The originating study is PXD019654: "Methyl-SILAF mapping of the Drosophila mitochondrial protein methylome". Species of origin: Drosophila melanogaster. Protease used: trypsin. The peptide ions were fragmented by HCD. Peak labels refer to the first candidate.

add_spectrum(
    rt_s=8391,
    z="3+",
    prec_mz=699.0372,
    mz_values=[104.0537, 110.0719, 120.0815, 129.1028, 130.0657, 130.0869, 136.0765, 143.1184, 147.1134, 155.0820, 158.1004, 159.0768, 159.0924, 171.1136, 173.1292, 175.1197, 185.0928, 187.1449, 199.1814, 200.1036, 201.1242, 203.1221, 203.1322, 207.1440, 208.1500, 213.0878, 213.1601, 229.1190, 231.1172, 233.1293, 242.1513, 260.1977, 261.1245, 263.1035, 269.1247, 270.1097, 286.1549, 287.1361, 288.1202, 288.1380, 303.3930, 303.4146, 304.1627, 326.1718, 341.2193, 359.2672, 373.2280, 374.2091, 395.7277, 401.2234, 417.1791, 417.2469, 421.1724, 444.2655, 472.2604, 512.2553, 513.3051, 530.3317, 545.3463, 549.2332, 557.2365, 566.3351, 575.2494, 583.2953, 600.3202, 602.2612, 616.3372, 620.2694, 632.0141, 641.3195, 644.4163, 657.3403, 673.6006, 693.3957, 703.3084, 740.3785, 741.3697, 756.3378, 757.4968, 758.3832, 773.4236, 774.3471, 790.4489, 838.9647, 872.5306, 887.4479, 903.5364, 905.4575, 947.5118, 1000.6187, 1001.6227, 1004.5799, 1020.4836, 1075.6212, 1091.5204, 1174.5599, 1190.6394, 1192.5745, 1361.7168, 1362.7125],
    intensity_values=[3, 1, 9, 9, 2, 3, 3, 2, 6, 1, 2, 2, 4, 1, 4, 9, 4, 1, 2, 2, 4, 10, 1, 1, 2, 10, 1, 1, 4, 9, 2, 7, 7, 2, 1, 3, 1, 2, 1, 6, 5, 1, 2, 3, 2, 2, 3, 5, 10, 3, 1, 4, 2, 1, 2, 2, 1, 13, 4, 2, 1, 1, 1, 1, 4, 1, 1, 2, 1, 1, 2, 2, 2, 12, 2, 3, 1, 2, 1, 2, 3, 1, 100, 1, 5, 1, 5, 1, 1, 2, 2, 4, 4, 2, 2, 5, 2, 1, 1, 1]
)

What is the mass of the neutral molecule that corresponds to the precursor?
Multiplying (m/z − 1.00728) by 3 gives a neutral mass of 2094.090 Da.

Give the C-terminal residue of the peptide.
That is arginine (R).

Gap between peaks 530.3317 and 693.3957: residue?
The residue matching the gap of 163.0640 is tyrosine (Y), residue mass 163.0633.

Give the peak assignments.
175.1197 is y1 +R; 304.1627 is y2 +E; 417.2469 is y3 +L; 530.3317 is y4 +L; 693.3957 is y5 +Y; 790.4489 is y6 +P; 395.7277 is y6^2; 903.5364 is y7 +I; 1004.5799 is y8 +T; 1075.6212 is y9 +A; 1190.6394 is y10 +D; 231.1172 is b2 +MV; 288.1380 is b3 +G; 401.2234 is b4 +L; 472.2604 is b5 +A; 600.3202 is b6 +Q; 657.3403 is b7 +G; 758.3832 is b8 +T; 905.4575 is b9 +F; 1020.4836 is b10 +D; 1091.5204 is b11 +A; 1192.5745 is b12 +T; 286.1549 is y2-H2O; 287.1361 is y2-NH3; 513.3051 is y4-NH3; 773.4236 is y6-NH3; 583.2953 is b6-NH3; 740.3785 is b8-H2O; 741.3697 is b8-NH3; 887.4479 is b9-H2O; 1174.5599 is b12-H2O; 203.1221 is a2; 373.2280 is a4; 444.2655 is a5; 143.1184 is internal-GL-CO; 159.0768 is internal-GT; 171.1136 is internal-GL; 200.1036 is internal-AQ; 233.1293 is internal-PY-CO; 242.1513 is internal-GLA; 261.1245 is internal-PY; 263.1035 is internal-FD; 270.1097 is internal-DAT-H2O; 288.1202 is internal-DAT; 341.2193 is internal-VGLA; 374.2091 is internal-IPY; 421.1724 is internal-GTFD; 616.3372 is internal-PYLLE; 104.0537 is imm M; 120.0815 is imm F; 136.0765 is imm Y

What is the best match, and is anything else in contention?
MVGLAQGTFDATIPYLLER
Probability correct: 99%